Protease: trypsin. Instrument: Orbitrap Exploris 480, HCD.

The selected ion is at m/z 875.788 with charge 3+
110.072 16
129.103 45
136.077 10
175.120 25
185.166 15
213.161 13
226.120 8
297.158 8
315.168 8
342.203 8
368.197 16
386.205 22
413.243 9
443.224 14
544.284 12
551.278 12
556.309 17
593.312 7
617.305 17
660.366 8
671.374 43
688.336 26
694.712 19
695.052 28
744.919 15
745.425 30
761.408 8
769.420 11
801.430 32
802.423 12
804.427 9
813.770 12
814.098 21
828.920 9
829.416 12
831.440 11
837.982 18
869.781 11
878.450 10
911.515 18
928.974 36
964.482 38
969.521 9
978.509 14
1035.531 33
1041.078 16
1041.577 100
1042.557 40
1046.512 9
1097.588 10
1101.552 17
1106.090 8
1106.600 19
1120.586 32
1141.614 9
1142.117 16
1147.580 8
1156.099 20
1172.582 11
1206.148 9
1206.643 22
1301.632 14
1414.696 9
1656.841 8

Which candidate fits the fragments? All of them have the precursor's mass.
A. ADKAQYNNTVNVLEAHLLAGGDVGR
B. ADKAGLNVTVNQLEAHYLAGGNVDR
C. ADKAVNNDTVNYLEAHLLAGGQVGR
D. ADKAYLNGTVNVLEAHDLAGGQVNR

B
Matched b and y ions: 5 for A, 24 for B, 5 for C and 6 for D.

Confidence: firm
What each peak is: imm H (110.072); imm Y (136.077); y1 (175.120); b3-H2O (297.158); b3 (315.168); b4-H2O (368.197); b4 (386.205); b5 (443.224); y10^2+ (551.278); b6 (556.309); y6 (617.305); y7 (688.336); b8 (769.420); y8 (801.430); y23^3+ (813.770); y23^3+ isotope (814.098); y15^2+ (828.920); y15^2+ isotope (829.416); b16^2+ (831.440); prec-H2O^3+ (869.781); y16^2+ (878.450); y17^2+ (928.974); y9 (964.482); b18^2+ (969.521); y18^2+ (978.509); y19^2+ (1035.531); y10 (1101.552); y21^2+ (1120.586); y22-NH3^2+ (1147.580); y22^2+ (1156.099); y11 (1172.582); y12 (1301.632); y13 (1414.696); y15 (1656.841)